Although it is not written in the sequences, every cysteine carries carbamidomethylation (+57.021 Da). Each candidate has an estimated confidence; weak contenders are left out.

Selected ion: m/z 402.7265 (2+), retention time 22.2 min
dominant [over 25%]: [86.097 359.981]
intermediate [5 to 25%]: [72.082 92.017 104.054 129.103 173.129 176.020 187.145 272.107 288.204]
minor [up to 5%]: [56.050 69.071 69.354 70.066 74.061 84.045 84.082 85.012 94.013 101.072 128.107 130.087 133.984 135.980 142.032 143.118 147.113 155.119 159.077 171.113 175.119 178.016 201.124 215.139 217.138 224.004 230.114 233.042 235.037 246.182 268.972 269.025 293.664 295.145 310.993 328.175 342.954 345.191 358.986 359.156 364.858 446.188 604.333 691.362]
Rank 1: ISTQ(deam)QVK (25%); else ISTQQ(deam)VK (25%)
Localization is not certain.
Measured neutral mass: 803.438 Da
Fragment assignments for the leading candidate:
mz,ion
147.113,y1
246.182,y2
604.333,y5
691.362,y6
201.124,b2
129.103,y1-H2O
130.087,y1-NH3
293.664,y5-H2O^2
173.129,a2
359.156,int TQ(deam)Q
446.188,int STQ(deam)Q
72.082,immonium V
74.061,immonium T
84.045,immonium Q-NH3
84.082,immonium K-NH3
86.097,immonium L/I
101.072,immonium Q

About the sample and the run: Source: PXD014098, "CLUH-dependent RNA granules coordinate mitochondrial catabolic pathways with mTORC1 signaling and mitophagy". The sample originates from Mus musculus. Conditions of this sample: material: primary hepatocytes; genotype: liver-specific Cluh knockout. Digestion enzyme: trypsin. Instrument and fragmentation method: Q Exactive, HCD.